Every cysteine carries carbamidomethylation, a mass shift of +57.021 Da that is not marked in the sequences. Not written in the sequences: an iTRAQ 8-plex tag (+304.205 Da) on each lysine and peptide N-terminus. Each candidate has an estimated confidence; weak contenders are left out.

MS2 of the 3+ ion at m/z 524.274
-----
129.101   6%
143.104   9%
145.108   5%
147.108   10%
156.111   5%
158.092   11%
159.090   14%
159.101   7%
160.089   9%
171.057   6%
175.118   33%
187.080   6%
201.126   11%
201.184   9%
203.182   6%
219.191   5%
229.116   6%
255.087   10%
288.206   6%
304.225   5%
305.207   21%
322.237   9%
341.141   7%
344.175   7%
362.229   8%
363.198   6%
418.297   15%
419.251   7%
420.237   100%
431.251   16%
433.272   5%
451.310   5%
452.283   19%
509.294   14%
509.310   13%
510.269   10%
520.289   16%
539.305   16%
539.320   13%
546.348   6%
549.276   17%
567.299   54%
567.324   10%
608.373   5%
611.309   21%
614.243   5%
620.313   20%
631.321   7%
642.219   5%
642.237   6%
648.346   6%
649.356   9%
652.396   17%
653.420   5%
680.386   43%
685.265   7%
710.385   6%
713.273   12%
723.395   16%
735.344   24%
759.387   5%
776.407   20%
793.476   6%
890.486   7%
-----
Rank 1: FGVDLDASTWR 99%
Elemental formula: C64[13C]7H107N18[15N]O21; Calculated mass: 1569.8094 Da; Intensity explained: 22%; Cleavages seen: 8 of 10; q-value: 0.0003; Protein match: Trifunctional purine biosynthetic protein adenosine-3 (Gart, Q64737); Protein positions: 698-708; Species: Mus musculus; Order taken from the database: S8-W10
Fragment ions:
  158.092 y1-NH3
  159.090 Imm-W
  175.118 y1
  344.175 y2-NH3
  452.283 b1
  509.310 b2
  549.276 y4
  608.373 b3
  620.313 y5
  723.395 b4
  735.344 y6

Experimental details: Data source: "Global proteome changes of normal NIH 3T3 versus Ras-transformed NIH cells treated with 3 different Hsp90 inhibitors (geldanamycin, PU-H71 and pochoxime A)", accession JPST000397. Sample organism: Mus musculus. Recorded for this sample: material: cultured fibroblast cells; time: 24 h treatment; medium: DMEM with 10% fetal bovine serum; mixed in run: normal NIH-3T3 and Ras-transformed NIH-3T3 cells treated with vehicle (DMSO), geldanamycin, PU-H71 or pochoxime A. The digestion used trypsin. Spectra were acquired on TripleTOF 5600.